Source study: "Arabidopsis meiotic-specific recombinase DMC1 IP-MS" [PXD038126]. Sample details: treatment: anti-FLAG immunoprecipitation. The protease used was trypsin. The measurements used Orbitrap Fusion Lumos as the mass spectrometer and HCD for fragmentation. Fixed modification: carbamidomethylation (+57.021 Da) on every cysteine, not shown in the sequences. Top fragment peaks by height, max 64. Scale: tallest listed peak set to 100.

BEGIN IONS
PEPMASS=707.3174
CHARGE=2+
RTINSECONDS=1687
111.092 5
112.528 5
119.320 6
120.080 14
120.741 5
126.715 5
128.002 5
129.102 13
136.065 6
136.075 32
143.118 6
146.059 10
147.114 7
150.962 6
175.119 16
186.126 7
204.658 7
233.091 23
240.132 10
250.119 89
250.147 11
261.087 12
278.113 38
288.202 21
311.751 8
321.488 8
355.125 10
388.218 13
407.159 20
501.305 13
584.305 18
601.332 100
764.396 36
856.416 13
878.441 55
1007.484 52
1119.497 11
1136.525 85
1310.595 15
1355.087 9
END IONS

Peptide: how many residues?
11 residues long.

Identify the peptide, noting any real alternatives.
NYEENYPSELR
Confidence: 0.99

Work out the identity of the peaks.
136.08 → imm Y
175.12 → y1
250.12 → a2
261.09 → b2-NH3
278.11 → b2
288.20 → y2
407.16 → b3
584.31 → y5-NH3
601.33 → y5
764.40 → y6
878.44 → y7
1007.48 → y8
1119.50 → y9-NH3
1136.53 → y9

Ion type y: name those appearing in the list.
y1, y2, y5, y6, y7, y8 and y9.

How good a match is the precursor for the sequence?
theoretical_mz=707.3177; error=-0.4 ppm.